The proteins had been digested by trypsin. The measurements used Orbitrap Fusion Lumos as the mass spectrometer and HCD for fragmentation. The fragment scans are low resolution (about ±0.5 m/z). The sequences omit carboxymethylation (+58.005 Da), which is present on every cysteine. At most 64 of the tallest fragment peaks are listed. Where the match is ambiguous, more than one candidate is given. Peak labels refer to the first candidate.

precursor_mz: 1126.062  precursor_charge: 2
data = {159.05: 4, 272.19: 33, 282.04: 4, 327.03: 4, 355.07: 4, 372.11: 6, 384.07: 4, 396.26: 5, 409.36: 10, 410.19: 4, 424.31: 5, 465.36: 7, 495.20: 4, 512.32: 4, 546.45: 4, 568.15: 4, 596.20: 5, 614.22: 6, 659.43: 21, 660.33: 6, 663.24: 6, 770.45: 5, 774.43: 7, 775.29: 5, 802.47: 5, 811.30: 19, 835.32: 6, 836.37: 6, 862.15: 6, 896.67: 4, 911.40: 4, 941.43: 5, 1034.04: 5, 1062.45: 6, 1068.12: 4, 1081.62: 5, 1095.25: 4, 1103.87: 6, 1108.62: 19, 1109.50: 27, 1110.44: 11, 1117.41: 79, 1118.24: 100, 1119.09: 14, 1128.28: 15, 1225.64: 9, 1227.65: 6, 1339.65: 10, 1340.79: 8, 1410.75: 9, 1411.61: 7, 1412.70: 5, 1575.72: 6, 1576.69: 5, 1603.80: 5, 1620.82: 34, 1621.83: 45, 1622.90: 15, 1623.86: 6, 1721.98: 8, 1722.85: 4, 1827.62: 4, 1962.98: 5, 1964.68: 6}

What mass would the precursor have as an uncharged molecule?
Applying (m/z − 1.00728) × 2 yields 2250.109 Da.

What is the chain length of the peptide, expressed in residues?
Residue count: 21.

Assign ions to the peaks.
159.05: imm. W | 272.19: y2 | 355.07: b3-NH3 | 372.11: b3 | 409.36: y3 | 410.19: y3 iso1 | 512.32: b5-H2O | 546.45: y4 | 614.22: b6-NH3 | 659.43: y5 | 660.33: y5 iso1 | 774.43: y6 | 811.30: y15++ | 911.40: y7 | 1081.62: y9 | 1117.41: parent-H2O++ | 1225.64: y11 | 1339.65: y12 | 1410.75: y13 | 1411.61: y13 iso1 | 1575.72: b16-NH3 | 1576.69: b16-NH3 iso1 | 1603.80: y15-NH3 | 1620.82: y15 | 1721.98: y16 | 1722.85: y16 iso1 | 1962.98: b19-NH3

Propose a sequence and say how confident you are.
QGWSATPIANGSLGHDIHHPR
ID confidence: confident
Other contenders: none close

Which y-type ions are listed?
y2, y3, y4, y5, y6, y7, y9, y11, y12, y13, y15 and y16.